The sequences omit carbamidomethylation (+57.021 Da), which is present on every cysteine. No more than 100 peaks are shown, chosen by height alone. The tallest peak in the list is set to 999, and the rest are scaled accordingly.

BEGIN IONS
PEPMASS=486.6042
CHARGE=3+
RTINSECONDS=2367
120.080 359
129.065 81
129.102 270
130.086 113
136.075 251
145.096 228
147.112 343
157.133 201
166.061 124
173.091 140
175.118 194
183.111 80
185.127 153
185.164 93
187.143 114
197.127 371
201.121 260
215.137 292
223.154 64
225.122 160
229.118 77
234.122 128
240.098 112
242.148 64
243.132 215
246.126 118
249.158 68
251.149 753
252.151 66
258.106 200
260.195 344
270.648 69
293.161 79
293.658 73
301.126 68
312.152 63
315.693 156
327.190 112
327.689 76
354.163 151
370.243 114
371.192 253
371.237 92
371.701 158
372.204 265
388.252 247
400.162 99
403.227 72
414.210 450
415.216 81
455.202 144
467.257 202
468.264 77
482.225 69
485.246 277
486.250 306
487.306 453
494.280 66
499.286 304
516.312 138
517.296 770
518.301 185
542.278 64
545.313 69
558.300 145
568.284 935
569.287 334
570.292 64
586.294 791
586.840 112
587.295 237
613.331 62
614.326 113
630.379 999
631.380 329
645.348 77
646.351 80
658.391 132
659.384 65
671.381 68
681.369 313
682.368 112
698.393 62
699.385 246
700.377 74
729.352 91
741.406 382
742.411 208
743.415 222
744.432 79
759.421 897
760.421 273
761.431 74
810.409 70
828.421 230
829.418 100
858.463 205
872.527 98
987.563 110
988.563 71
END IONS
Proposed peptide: LHYATIEIEQLK
Posterior probability: 99%
Modified residues: none
Calculated mass: 1456.7926 Da
Matched intensity: 68%
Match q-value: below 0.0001
Stretches of unproven order: L1-H2, A4-T5
Fragment ions: y5 630.38; b5-H2O 568.28; y6 759.42; b5 586.29; y4 517.30; b2 251.15; b3 414.21; y6-H2O 741.41; int. TI-H2O 197.13; y2 260.20; y1 147.11; b5-H2O isotope 569.29; y5 isotope 631.38; b6-H2O 681.37; y4-H2O 499.29; int. TI 215.14; y6 isotope 760.42; y1-H2O 129.10; int. IEQ 371.19; imm Y 136.08; y3 388.25; b6 699.39; b5 isotope 587.30; b7 828.42; int. AT-CO 145.10; int. IE 243.13; y6-H2O isotope 742.41; int. EQ 258.11; y4 isotope 518.30; int. IE-H2O 225.12; y6-NH3++ 371.70; y5++ 315.69; a5 558.30; int. AT 173.09; b4-H2O++ 234.12; int. TI-CO 187.14; y3-H2O 370.24; y1-NH3 130.09; b6-H2O isotope 682.37; int. EQ-H2O 240.10; b7 isotope 829.42; int. ATIE 415.22; y6 2nd isotope 761.43; b7-H2O 810.41; int. HY 301.13; a6 671.38; b2 isotope 252.15; b5-H2O 2nd isotope 570.29; a2 223.15; int. QL 242.15

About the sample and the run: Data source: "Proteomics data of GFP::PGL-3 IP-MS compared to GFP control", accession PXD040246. The origin of the sample is Caenorhabditis elegans. Sample details: material: embryos; treatment: heat stress (26 °C); extract: GFP-Trap immunoprecipitation. Proteolysis: trypsin. Spectra were recorded on Orbitrap Exploris 480 using HCD fragmentation.